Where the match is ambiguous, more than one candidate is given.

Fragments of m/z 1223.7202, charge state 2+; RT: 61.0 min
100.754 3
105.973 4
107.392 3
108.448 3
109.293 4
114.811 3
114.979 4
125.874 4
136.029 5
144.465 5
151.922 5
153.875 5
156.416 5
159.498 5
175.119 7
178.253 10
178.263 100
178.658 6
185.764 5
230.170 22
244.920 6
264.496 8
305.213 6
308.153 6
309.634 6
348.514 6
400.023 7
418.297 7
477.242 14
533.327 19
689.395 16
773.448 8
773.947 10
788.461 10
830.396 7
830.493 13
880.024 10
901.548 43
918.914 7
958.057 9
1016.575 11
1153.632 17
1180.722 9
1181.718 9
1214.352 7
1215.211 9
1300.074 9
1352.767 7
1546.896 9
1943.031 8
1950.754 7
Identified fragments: y1 +R 175.119, y5 477.242, y7 +LV 689.395, y8 +V 788.461, y9 +I 901.548, y10 +D 1016.575, y11 +H 1153.632, b1 +(tmtpro)-L 418.297, b2 +D 533.327, b5 +K(tmtpro)SQ 1180.722, b8++ +IHD 773.448, parent-NH3++ 1215.211, tag ion 305.213, b8++ M+1 773.947, b5 M+1 1181.718
Possible peptides:
1. (tmtpro)-LDK(tmtpro)SQIHDIVLVGGSTR (firm)
Mods: a TMTpro tag on the N-terminus and a TMTpro tag on K3
Formula: C95[13C]14H186N26[15N]4O32
Precursor error: +2.4 ppm
Intensity explained: 37%
Bonds covered: 10 of 16
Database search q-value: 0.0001
From protein: Heat shock cognate 71 kDa protein (Hspa8, P63017)
Organism: Mus musculus
Observed mass: 2445.426 Da

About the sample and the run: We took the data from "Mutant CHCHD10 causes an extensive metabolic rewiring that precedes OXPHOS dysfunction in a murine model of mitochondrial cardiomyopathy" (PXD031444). This one is from Mus musculus. The sample: material: heart. Proteolysis: trypsin. The instrument was Orbitrap Fusion Lumos, and the fragmentation method was HCD.